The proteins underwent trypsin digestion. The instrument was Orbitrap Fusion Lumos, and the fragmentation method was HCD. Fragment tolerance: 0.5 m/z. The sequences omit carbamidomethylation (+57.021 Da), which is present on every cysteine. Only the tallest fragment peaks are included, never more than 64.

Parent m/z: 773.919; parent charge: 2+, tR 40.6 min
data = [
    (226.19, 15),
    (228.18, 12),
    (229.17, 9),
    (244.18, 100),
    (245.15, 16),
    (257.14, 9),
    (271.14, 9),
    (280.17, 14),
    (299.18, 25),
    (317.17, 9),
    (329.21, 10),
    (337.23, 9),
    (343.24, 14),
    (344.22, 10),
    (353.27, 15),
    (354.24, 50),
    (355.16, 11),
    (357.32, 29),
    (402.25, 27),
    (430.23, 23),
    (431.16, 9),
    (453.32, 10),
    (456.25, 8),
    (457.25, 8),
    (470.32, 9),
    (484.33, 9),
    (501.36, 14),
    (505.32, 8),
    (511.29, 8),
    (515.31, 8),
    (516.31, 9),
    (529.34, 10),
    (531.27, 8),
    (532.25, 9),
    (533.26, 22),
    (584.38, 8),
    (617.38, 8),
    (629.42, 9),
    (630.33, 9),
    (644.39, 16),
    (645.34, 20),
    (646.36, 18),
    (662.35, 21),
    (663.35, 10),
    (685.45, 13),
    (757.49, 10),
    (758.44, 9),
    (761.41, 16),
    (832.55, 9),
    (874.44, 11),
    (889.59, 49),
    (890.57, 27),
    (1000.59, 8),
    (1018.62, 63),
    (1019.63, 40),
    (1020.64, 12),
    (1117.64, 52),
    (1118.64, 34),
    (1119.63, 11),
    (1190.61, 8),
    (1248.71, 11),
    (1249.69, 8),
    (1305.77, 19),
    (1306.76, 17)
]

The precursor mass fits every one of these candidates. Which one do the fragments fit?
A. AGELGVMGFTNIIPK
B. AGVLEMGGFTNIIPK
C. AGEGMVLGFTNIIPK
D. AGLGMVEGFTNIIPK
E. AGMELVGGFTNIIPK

Answer: D

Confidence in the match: near certain
Peak labels: y2-H2O 226.19; y2 244.18; a4 271.14; b4 299.18; y3 357.32; a5 402.25; b5 430.23; b5 iso1 431.16; y4-NH3 453.32; y4 470.32; a6 501.36; b6-H2O 511.29; b6 529.34; y5 584.38; a7 630.33; y6 685.45; y7 832.55; y8 889.59; y8 iso1 890.57; y9-H2O 1000.59; y9 1018.62; y9 iso1 1019.63; y10 1117.64; y10 iso1 1118.64; b12 1190.61; y11 1248.71; y11 iso1 1249.69; y12 1305.77; y12 iso1 1306.76